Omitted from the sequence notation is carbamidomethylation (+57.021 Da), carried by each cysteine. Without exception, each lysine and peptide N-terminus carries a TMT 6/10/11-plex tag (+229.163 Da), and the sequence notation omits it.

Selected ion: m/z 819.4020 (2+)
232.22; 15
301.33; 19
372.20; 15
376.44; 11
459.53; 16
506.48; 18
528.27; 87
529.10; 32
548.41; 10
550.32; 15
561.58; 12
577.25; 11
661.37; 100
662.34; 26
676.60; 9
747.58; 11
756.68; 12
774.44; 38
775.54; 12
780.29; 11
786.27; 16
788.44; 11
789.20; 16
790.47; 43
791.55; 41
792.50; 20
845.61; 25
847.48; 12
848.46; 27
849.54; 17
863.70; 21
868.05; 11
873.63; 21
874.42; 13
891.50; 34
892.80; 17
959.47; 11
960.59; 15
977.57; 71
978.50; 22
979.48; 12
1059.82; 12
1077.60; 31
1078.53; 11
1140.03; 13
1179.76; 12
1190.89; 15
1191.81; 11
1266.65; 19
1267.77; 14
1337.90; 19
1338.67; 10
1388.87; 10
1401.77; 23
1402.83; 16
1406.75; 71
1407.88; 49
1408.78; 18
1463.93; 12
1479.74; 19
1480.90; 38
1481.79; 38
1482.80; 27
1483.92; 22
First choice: AASSDETWLTDGR (secure, 99%)
Error: -0.1 ppm
Share of listed intensity explained: 41%
Cleavages seen: 7 of 12
Taxon: Pelagomonas calceolata
Order not shown by the fragments: S3-D5, L9-D11, G12-R13
Peak labels:
m/z 232.22: y2
m/z 301.33: b1
m/z 372.20: b2
m/z 661.37: b5
m/z 662.34: b5 iso1
m/z 747.58: y6
m/z 790.47: b6
m/z 848.46: y7
m/z 849.54: y7 iso1
m/z 891.50: b7
m/z 977.57: y8
m/z 978.50: y8 iso1
m/z 1077.60: b8
m/z 1078.53: b8 iso1
m/z 1266.65: y11
m/z 1267.77: y11 iso1
m/z 1406.75: b11
m/z 1407.88: b11 iso1

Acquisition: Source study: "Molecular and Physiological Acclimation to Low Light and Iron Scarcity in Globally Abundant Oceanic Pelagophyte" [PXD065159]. The sample comes from Pelagomonas calceolata. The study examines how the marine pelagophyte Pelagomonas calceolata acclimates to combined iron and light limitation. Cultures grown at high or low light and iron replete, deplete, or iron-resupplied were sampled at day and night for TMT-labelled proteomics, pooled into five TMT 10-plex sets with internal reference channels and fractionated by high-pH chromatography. Sample conditions: strain: CCMP1756; material: cells; medium: Aquil synthetic seawater; mixed conditions: iron replete, deplete and resupply at high and low light, day and night, plus pooled reference; fraction: 9. Protein cleavage by trypsin. The peptide ions were fragmented by CID; the mass spectrometer was LTQ Orbitrap Velos. Expect fragment mass errors of up to 0.5 m/z.